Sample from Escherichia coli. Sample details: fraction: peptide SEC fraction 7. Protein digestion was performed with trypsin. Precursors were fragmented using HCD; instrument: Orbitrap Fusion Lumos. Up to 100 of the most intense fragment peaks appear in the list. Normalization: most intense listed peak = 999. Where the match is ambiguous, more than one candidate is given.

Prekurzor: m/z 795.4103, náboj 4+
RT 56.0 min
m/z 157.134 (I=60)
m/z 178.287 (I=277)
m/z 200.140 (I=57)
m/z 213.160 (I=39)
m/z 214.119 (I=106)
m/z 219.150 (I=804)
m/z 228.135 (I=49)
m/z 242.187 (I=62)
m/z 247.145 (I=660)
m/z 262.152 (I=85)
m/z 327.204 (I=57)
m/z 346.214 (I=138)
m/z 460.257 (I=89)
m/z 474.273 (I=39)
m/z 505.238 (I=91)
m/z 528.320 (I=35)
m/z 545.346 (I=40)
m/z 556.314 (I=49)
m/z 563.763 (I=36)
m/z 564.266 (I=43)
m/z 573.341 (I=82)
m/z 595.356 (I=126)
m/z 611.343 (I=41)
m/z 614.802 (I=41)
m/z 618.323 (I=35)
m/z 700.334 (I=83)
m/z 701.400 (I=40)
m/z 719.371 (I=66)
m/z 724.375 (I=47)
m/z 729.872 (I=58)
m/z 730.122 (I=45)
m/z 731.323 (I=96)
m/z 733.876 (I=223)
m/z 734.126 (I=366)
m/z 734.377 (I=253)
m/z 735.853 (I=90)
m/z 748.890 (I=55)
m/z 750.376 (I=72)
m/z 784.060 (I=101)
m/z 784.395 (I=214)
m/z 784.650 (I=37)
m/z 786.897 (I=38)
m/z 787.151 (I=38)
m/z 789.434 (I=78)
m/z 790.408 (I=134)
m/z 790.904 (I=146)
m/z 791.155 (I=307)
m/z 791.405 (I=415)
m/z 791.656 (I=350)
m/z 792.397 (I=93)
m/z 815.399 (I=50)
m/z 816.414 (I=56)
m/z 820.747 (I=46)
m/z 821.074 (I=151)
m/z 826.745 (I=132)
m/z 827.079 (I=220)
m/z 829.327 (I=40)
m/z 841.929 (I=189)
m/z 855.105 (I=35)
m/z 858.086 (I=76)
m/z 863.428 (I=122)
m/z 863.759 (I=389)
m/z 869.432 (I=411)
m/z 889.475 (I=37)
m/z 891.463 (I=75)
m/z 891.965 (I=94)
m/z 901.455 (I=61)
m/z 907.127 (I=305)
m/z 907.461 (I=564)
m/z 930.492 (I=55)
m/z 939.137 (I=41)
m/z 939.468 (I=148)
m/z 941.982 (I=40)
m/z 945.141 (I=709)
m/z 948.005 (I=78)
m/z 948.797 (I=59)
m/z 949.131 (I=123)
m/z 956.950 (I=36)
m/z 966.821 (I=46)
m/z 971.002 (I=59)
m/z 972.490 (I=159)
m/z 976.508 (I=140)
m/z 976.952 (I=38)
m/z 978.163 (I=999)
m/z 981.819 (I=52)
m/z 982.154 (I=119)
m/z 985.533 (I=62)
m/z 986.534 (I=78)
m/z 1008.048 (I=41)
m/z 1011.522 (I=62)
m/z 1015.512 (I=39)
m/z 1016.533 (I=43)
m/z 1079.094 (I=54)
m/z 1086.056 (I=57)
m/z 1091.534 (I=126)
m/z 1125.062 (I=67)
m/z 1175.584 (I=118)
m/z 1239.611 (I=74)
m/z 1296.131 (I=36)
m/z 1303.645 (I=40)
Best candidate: FVVNLQQTGC[+57.0215]HLVVLAGNHDSVATLNESR - 0.99
Elemental formula: C136H220N42O44S; Calculated mass: 3177.5989 Da; Mass error: +4.1 ppm; Protein: Nuclease SbcCD subunit D (sbcD, P0AG77); Location: 66-94; Taxon: Escherichia coli
Assignments: 200.140 = int NL-CO; 213.160 = int LV; 214.119 = int VN; 219.150 = a2; 228.135 = int NL; 247.145 = b2; 262.152 = y2; 327.204 = int VNL; 346.214 = b3; 460.257 = b4; 505.238 = y4; 545.346 = a5; 556.314 = b5-NH3; 573.341 = b5; 614.802 = y11++; 618.323 = y5; 700.334 = y13++; 701.400 = b6; 719.371 = y6; 733.876 = y27++++; 734.126 = y27++++ iso1; 734.377 = y27++++ iso2; 735.853 = y14++; 748.890 = b13++; 750.376 = y21+++; 784.060 = y22+++; 784.395 = y22+++ iso1; 790.408 = y7; 790.904 = p-H2O++++; 791.155 = p-NH3++++; 791.405 = p-NH3++++ iso1; 791.656 = p-NH3++++ iso2; 792.397 = y15++; 826.745 = y23+++; 827.079 = y23+++ iso1; 841.929 = y16++; 869.432 = y24+++; 889.475 = y8; 891.463 = y17++; 891.965 = y17++ iso1; 907.127 = y25+++; 907.461 = y25+++ iso1; 945.141 = y26+++; 948.005 = y18++; 976.508 = y9; 978.163 = y27+++; 1016.533 = y19++; 1091.534 = y10; 1125.062 = y21++; 1175.584 = y22++; 1239.611 = y23++; 1303.645 = y24++